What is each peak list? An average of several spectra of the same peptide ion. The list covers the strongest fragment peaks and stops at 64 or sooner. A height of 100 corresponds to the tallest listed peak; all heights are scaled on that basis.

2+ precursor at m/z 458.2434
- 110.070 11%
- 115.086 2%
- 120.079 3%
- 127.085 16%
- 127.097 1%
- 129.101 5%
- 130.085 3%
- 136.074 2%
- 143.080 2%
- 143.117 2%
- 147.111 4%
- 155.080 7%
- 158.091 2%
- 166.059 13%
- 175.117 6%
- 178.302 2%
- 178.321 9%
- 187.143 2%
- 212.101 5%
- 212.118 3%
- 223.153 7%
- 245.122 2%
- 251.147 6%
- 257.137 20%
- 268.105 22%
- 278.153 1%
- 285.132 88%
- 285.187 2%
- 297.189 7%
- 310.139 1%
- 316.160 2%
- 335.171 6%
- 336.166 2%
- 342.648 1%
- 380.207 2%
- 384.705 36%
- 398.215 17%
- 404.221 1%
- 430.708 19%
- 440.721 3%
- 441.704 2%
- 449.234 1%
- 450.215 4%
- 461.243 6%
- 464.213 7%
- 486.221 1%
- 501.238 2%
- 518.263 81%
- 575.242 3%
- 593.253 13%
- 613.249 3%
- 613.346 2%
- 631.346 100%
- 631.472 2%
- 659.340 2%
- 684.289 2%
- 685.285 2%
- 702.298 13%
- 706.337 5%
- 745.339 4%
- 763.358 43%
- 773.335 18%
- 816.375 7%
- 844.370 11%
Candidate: FHIGGAASR, high, 99%
PTMs: none; Molecular formula: C40H62N14O11; Backbone bonds with an ion: 6 of 8; Protein: DNA-directed RNA polymerase subunit beta' (rpoC, P0A8T7); Order not fixed by the main ion series: A6-S8
Peak labels:
| m/z | ion |
|---|---|
| 631.346 | y7 |
| 285.132 | b2 |
| 518.263 | y6 |
| 384.705 | y8²⁺ |
| 257.137 | a2 |
| 398.215 | b3 |
| 110.070 | immonium H |
| 223.153 | int. HI-CO |
| 461.243 | y5 |
| 251.147 | int. HI |
| 175.117 | y1 |
| 120.079 | immonium F |
| 501.238 | y6-NH3 |
| 380.207 | b3-H2O |
| 158.091 | y1-NH3 |
| 115.086 | int. AA-CO |
| 245.122 | y2-NH3 |
| 143.080 | int. AA |
| 316.160 | y3-NH3 |
| 449.234 | prec-H2O²⁺ |
| 404.221 | y4 |

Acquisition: Species of origin: Escherichia coli. Peptides were fragmented with HCD.